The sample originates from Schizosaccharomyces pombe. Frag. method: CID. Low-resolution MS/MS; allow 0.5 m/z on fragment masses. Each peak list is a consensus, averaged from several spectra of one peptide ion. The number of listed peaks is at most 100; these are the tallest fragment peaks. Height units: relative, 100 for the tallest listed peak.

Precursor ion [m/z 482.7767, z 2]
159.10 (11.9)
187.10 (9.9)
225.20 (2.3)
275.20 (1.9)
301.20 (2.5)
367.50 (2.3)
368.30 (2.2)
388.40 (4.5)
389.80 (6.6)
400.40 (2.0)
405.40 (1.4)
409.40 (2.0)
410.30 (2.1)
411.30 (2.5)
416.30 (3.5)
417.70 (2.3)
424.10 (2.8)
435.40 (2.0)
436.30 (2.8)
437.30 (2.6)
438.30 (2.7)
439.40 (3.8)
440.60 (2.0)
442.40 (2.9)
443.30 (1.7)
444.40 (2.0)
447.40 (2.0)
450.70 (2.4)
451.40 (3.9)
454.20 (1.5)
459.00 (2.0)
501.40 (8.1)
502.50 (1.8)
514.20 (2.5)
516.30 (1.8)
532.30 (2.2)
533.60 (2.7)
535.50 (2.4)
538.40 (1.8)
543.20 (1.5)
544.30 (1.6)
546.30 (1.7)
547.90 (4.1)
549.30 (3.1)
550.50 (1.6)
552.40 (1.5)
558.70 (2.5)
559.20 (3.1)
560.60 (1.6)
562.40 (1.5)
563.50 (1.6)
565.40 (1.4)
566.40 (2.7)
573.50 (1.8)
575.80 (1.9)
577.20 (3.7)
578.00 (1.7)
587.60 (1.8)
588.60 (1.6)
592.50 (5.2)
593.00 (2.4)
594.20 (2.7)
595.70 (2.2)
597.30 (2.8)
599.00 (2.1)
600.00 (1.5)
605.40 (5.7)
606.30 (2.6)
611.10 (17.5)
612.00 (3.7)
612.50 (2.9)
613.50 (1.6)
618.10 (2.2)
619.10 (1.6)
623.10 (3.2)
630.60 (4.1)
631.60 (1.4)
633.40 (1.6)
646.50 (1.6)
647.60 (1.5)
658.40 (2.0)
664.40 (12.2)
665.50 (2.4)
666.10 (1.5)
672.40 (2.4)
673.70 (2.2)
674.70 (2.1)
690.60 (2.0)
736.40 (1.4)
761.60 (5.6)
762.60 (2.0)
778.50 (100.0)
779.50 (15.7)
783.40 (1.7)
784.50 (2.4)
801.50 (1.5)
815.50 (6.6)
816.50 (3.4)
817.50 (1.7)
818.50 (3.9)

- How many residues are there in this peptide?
  8 amino acid residues.

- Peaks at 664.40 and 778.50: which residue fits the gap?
  Between the peaks lies a gap of 114.10, matching asparagine (N), for which the residue mass is 114.04.

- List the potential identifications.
  #1 SVNYLLQK	0.99

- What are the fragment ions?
  - 159.10: a2
- 187.10: b2
- 301.20: b3
- 388.40: y3
- 501.40: y4
- 502.50: y4 M+1
- 577.20: b5
- 664.40: y5
- 665.50: y5 M+1
- 672.40: b6-H2O
- 778.50: y6
- 779.50: y6 M+1
- 818.50: b7

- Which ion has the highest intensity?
  The peak at m/z 778.50 belongs to y6, i.e. the last 6 residues (NYLLQK), charge 1+.

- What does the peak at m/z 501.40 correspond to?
  The signal at m/z 501.40 corresponds to y4, namely the last 4 residues (LLQK), charge 1+.

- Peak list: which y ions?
  y3, y4, y5 and y6.

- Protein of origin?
  Elongation factor 1 alpha-like protein (hbs1, O74774), residues 69 to 76.